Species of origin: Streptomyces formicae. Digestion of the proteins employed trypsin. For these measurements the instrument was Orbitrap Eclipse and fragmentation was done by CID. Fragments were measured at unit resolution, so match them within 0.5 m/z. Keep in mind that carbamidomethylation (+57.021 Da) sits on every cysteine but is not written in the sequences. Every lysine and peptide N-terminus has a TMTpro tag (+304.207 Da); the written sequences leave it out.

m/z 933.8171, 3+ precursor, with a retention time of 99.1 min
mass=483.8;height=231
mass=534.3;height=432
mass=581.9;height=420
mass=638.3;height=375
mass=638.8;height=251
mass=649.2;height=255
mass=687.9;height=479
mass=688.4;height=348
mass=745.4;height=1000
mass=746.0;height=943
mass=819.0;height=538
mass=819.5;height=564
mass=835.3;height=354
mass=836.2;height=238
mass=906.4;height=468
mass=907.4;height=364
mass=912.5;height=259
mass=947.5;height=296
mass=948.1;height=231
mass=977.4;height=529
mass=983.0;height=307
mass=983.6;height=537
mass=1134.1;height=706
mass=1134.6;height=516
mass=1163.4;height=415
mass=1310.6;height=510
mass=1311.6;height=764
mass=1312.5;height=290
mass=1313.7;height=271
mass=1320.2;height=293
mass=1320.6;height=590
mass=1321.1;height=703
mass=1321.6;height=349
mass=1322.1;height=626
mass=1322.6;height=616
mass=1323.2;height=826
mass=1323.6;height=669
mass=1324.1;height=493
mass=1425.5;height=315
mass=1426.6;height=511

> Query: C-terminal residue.
That is arginine (R).

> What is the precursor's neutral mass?
Using (m/z − 1.00728) × 3, the mass is 2798.429 Da.

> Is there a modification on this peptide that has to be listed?
No modification to report.

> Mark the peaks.
649.2 -> y5, 835.3 -> y6 +W, 906.4 -> y7 +A, 977.4 -> y8 +A, 1163.4 -> y9 +W, 1310.6 -> y10 +F, 1425.5 -> y11 +D, 534.3 -> b2 +ND, 483.8 -> b3++ +K, 581.9 -> b5++ +PV, 638.3 -> b6++ +L, 687.9 -> b7++ +V, 745.4 -> b8++ +D, 819.0 -> b9++ +F, 947.5 -> b11++ +WA, 983.0 -> b12++ +A, 836.2 -> y6 isotope

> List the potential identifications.
NDKPVLVDFWAAWCGPCR
Est. probability: 0.99
Could also be: none in contention